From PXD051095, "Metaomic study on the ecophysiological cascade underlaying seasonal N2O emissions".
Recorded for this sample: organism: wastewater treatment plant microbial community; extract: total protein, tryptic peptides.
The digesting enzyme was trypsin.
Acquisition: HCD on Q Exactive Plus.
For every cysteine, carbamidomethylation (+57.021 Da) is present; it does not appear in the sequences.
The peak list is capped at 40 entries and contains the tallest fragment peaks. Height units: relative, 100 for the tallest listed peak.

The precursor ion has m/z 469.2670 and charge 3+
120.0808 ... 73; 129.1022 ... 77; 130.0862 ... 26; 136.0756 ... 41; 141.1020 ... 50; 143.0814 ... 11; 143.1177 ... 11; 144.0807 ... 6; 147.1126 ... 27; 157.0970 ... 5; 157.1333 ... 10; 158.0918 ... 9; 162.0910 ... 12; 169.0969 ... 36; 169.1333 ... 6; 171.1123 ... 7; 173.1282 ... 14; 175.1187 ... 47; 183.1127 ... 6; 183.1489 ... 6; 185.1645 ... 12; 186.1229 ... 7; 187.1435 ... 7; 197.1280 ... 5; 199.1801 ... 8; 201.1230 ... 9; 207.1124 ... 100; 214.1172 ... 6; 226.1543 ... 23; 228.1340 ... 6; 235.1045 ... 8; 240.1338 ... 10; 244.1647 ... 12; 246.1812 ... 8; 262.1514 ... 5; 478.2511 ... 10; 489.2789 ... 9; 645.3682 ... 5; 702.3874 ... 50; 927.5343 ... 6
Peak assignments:
ion	m/z
y1	147.1126
y2	246.1812
y3 2+	173.1282
y6	702.3874
y8	927.5343
b2	143.0814
b3	240.1338
y1-H2O	129.1022
y1-NH3	130.0862
Assignment: AAPAPAPKPEMVVK
Match confidence: 0.99
Close rivals: none
Mods: none
Chemical formula: C64H108N16O17S
Theoretical neutral mass: 1404.7799 Da
Error: -0.5 ppm
Explained intensity: 29%
Termini: one end was not made by the enzyme
Order not fixed by the main ion series: A4-A6, P7-K8, P9-M11